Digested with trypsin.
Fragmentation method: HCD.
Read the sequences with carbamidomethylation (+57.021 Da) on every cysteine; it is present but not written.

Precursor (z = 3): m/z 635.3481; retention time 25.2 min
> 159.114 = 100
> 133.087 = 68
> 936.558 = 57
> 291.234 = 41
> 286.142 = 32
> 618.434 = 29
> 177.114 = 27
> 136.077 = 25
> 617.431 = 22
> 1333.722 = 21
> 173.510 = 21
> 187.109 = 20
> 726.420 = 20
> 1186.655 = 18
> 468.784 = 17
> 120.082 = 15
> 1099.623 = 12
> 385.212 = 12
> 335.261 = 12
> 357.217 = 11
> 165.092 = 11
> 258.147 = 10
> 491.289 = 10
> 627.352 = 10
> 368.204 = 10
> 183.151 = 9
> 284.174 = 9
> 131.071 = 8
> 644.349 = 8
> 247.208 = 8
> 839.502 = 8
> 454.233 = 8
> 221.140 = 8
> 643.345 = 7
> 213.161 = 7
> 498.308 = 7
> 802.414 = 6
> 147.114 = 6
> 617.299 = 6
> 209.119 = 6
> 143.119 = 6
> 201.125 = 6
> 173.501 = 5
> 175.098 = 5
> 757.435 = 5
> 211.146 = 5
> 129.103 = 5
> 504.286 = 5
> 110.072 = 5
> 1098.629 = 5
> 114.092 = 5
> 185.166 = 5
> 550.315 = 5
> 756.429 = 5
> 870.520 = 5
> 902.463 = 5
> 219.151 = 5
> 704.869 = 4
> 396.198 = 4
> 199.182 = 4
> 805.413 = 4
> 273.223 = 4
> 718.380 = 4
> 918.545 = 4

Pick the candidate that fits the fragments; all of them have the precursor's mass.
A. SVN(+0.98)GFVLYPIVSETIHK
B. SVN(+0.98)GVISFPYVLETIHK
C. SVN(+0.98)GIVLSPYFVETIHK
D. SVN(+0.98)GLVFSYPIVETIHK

Answer: D

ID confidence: very likely, 95%
Interpreted peaks:
m/z 147.114: y1
m/z 284.174: y2
m/z 498.308: y4
m/z 627.352: y5
m/z 726.420: y6
m/z 839.502: y7
m/z 936.558: y8
m/z 468.784: y8++
m/z 1099.623: y9
m/z 550.315: y9++
m/z 1186.655: y10
m/z 1333.722: y11
m/z 187.109: b2
m/z 718.380: b7
m/z 805.413: b8
m/z 129.103: y1-H2O
m/z 918.545: y8-H2O
m/z 454.233: b5-H2O
m/z 159.114: a2
m/z 183.151: internal-PI-CO
m/z 185.166: internal-LV-CO
m/z 211.146: internal-PI
m/z 213.161: internal-LV
m/z 286.142: internal-N(+0.98)GL
m/z 385.212: internal-VN(+0.98)GL
m/z 110.072: imm(H)
m/z 120.082: imm(F)
m/z 136.077: imm(Y)